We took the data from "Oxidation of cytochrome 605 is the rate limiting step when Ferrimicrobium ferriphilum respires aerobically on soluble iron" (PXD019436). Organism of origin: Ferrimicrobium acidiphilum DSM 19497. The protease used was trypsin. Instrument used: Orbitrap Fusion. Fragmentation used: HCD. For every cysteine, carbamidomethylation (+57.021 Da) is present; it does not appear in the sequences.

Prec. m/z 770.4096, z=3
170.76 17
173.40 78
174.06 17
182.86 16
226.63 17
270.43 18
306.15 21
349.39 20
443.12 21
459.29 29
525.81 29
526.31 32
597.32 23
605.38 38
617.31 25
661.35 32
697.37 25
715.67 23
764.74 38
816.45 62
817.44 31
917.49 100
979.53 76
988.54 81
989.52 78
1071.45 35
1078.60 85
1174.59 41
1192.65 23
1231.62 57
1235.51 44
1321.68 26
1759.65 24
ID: ILLHQPYGGVGGQ[Deamidated]ATDIELQAK 90%
Calculated mass: 2308.2063 Da
Precursor error: +0.3 ppm
Intensity explained: 54%
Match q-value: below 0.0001
Organism: Ferrimicrobium acidiphilum
Observed mass: 2308.207 Da
Interpreted peaks:
459.29	y4
816.45	y7
917.49	y8
988.54	y9
1174.59	y11
1231.62	y12
605.38	b5
979.53	b9
1078.60	b10
1192.65	b12
1321.68	b13
661.35	b13²⁺
764.74	precursor-NH3³⁺